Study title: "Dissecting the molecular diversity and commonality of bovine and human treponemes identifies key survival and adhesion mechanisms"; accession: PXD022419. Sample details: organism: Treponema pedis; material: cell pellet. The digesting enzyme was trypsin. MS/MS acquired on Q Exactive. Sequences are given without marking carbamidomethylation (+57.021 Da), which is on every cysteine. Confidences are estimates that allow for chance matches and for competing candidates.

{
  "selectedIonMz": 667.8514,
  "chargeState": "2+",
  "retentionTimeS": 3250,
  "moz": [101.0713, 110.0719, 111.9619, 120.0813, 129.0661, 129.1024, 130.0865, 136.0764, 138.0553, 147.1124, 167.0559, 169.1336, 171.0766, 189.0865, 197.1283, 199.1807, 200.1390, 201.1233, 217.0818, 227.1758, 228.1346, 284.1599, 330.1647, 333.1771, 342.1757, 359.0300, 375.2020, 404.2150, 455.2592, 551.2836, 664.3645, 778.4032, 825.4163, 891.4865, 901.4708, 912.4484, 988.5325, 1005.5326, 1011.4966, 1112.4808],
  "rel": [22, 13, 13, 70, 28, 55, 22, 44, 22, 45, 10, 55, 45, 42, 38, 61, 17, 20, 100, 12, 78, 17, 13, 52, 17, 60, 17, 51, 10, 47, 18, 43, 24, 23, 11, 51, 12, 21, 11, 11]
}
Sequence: TDINLNLFAGEK
ID confidence: 99%
Competing matches: none
Chemical formula: C59H95N15O20
Precursor error: +0.3 ppm
Explained intensity: 60%
Cleavages seen: 9 of 11
Observed mass: 1333.688 Da
Order taken from the database: T1-D2, G10-E11
Fragment assignments:
101.0713,internal-AG-CO
120.0813,Imm-F
129.0661,internal-AG
129.1024,y1-H2O
130.0865,y1-NH3
147.1124,y1
189.0865,a2
200.1390,internal-IN-CO
217.0818,b2
228.1346,internal-IN
330.1647,b3
333.1771,y3
342.1757,internal-NLN
375.2020,internal-NLF
404.2150,y4
455.2592,internal-INLN
551.2836,y5
664.3645,y6
778.4032,y7
891.4865,y8
1005.5326,y9